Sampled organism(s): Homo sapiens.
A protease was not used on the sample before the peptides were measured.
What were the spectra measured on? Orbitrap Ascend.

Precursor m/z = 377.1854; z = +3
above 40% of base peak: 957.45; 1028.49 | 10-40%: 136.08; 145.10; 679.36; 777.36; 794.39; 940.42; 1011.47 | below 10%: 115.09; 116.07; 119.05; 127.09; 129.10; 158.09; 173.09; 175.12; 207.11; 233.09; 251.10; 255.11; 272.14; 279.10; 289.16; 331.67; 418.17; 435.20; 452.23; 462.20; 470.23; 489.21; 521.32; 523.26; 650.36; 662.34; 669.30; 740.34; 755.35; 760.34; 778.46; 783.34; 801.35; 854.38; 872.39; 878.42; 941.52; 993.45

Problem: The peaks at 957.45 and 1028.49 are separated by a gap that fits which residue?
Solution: Gap 71.04: alanine (A), residue mass 71.04.

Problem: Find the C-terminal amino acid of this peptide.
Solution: R, that is, arginine.

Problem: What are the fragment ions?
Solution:
imm Y: 136.08
a2: 145.10
y1-NH3: 158.09
b2: 173.09
y1: 175.12
int. YD-CO: 251.10
y2-NH3: 272.14
int. YD: 279.10
y2: 289.16
y5-NH3 2+: 331.67
y3-NH3: 435.20
y3: 452.23
y7-H2O 2+: 470.23
y4: 523.26
y5-NH3: 662.34
y5: 679.36
y6-NH3: 777.36
y6: 794.39
y7-NH3: 940.42
y7: 957.45
y8-NH3: 1011.47
y8: 1028.49

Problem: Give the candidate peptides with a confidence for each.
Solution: TAYDRAYNR, 99%
Further peaks fit a co-eluting peptide: STYKEAFRK, charge 3, m/z 377.21; its peaks: y4 521.32, y5 650.36, y6 778.46, y7 941.52